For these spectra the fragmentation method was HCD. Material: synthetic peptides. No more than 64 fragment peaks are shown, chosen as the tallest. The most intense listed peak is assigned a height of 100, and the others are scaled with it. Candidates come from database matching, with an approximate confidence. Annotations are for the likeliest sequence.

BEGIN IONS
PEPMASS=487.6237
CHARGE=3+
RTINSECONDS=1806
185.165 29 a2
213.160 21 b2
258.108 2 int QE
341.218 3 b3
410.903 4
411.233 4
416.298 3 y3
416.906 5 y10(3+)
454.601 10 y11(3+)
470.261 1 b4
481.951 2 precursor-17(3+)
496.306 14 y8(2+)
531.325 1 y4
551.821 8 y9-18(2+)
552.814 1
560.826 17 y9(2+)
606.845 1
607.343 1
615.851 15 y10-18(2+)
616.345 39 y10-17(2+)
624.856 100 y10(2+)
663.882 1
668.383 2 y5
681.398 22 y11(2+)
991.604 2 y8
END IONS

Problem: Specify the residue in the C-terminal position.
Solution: Lysine [K].

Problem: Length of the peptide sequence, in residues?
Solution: A total of 12 residues.

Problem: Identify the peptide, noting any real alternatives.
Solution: VLQEPLLHDIRK (firm, 99%)